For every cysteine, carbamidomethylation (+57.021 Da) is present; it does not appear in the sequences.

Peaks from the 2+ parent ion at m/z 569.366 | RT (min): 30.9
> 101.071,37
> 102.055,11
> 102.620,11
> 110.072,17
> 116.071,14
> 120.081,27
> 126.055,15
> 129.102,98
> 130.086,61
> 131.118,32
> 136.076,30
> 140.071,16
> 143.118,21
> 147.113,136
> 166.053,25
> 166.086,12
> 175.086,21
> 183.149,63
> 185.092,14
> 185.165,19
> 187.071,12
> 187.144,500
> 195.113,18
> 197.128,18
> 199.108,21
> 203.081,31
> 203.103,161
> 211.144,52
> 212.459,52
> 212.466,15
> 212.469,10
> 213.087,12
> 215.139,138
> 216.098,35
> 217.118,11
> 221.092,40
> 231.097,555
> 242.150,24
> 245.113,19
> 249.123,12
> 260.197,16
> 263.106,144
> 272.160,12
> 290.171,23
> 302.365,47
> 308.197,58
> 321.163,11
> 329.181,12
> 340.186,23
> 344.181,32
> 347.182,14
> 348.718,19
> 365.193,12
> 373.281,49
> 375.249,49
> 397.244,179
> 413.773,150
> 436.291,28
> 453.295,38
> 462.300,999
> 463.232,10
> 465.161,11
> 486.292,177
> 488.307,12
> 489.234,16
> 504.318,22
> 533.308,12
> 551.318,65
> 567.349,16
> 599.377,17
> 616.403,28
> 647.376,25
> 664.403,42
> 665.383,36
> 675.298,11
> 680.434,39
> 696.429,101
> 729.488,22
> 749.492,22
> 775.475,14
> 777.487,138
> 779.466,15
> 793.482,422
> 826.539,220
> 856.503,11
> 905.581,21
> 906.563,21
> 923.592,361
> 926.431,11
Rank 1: TLPPIKDLIK 99%
Elemental formula: C54H96N12O14 | Theoretical neutral mass: 1136.7169 Da | Intensity explained: 53% | Backbone bonds with an ion: 8 of 9 | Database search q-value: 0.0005 | Measured neutral mass: 1136.717 Da | Peptide ends: one end was not made by the enzyme | Residues whose order the peaks leave open: T1-L2
Assigned peaks: y1-H2O (129.102), y1-NH3 (130.086), y1 (147.113), internal LP-CO (183.149), a2 (187.144), internal PP (195.113), b2-H2O (197.128), internal LP (211.144), b2 (215.139), y2 (260.197), internal LPP (308.197), y3 (373.281), y7^2 (413.773), internal PPIK (436.291), y8-H2O^2 (453.295), y8^2 (462.300), y4 (488.307), b5-H2O (504.318), internal PPIKD (551.318), internal PIKDL (567.349), y5-NH3 (599.377), y5 (616.403), internal PPIKDL (664.403), internal PIKDLI (680.434), y6 (729.488), y7 (826.539), y8-H2O (905.581), y8-NH3 (906.563), y8 (923.592)

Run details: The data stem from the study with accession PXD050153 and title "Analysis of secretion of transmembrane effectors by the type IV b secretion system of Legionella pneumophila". The origin of the sample is Legionella pneumophila. Sucrose gradient membrane fractionation into 12 fractions, optional 8 M urea extraction, SDS-PAGE, in-gel trypsin/chymotrypsin digestion; Easy-nLC 1200 reversed phase 57 or 87 min gradient, Q Exactive HF data-dependent HCD. The proteins had been digested by trypsin. Fragmentation by HCD.